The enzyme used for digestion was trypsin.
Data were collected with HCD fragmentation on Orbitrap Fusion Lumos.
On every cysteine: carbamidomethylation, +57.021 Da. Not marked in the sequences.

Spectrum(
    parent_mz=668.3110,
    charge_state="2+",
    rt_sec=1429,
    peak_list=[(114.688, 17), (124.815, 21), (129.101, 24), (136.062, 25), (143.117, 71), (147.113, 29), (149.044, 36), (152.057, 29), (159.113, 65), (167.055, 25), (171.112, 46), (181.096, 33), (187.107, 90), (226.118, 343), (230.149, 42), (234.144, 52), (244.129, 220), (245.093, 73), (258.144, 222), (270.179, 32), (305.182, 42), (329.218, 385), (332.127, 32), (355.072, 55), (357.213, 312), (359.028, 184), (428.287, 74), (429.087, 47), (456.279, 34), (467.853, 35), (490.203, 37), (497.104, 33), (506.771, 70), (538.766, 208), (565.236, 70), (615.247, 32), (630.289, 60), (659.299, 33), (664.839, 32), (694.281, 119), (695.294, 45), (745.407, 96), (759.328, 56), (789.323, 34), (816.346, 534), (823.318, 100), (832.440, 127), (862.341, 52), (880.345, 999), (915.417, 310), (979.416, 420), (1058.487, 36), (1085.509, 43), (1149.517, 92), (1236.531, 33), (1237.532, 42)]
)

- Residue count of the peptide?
  12 residues long.

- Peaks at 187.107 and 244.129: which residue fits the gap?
  The distance between the peaks is 57.022, which fits the residue mass of glycine (G), 57.021.

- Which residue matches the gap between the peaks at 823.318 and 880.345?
  Observed 57.027, residue mass 57.021, matched to glycine (G).

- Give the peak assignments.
  m/z 565.236: y4
m/z 694.281: y5
m/z 823.318: y6
m/z 880.345: y7
m/z 979.416: y8
m/z 490.203: y8++
m/z 1149.517: y10
m/z 1236.531: y11
m/z 187.107: b2
m/z 244.129: b3
m/z 357.213: b4
m/z 456.279: b5
m/z 759.328: y6-CH4SO
m/z 816.346: y7-CH4SO
m/z 862.341: y7-H2O
m/z 915.417: y8-CH4SO
m/z 226.118: b3-H2O
m/z 159.113: a2
m/z 329.218: a4
m/z 428.287: a5
m/z 659.299: prec-H2O++
m/z 143.117: internal GL-CO
m/z 171.112: internal GL
m/z 258.144: internal SGL
m/z 270.179: internal GLV
m/z 1237.532: y11 iso1

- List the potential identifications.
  {"VSGLVGEEEM[Oxidation]NR": 0.99}

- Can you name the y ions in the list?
  y4, y5, y6, y7, y8, y10 and y11.

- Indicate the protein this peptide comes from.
  GDSL esterase/lipase At5g33370 (At5g33370, Q8LB81), residues 144 to 155; it is shared, with other genes numbering 2.